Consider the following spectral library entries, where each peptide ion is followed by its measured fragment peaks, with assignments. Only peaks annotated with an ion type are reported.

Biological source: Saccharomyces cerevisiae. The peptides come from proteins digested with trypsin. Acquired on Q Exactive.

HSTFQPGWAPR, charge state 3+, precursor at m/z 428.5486
101.07	44	immonium Q
110.07	66	immonium H
120.08	100	immonium F
159.09	38	immonium W
175.12	24	y1
207.09	11	b2-18
225.10	34	b2
255.14	26	y2-17
272.17	25	y2
308.13	17	b3-18
326.14	19	b3
342.18	7	y6(2+)
343.21	41	y3
445.22	10	a4
455.20	10	b4-18
473.21	25	b4
529.29	35	y4
555.26	7	b10(2+)
586.31	55	y5
601.27	23	b5
683.36	90	y6
Chance of being right: 99%

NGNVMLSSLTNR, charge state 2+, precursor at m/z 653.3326
172.07	32	b2
175.12	21	y1
258.12	5	a3
269.09	17	b3-17
286.11	52	b3
385.18	21	b4
390.21	4	y3
499.20	5	b5-17
503.29	23	y4
590.32	20	y5
677.36	70	y6
790.44	57	y7
921.48	100	y8
1020.55	25	y9
1134.59	4	y10
Chance of being right: 99%

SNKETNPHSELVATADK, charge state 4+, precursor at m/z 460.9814
129.10	98	y1-18
130.09	28	y1-17
145.10	21	internal-AT-28
147.11	52	y1
155.08	11	internal-AT-18
173.09	22	internal-AT
202.08	17	b2
217.08	10	internal-SE
235.12	17	internal-PH
244.13	20	y2-18
262.14	58	y2
288.12	9	internal-TAD
313.15	8	b3-17
333.18	57	y3
359.16	8	internal-ATAD
434.22	77	y4
451.20	9	internal-PHSE
454.71	10	b8(2+)
459.22	11	b4
487.25	44	y5-18
489.23	9	b9-18(2+)
498.23	15	b9(2+)
505.26	100	y5
553.75	33	b10-18(2+)
560.27	7	b5
562.75	56	b10(2+)
564.27	10	internal-PHSEL
586.32	7	y6-18
604.33	8	y6
610.28	11	b11-18(2+)
619.29	35	b11(2+)
674.31	14	b6
908.42	15	b8
Chance of being right: 99%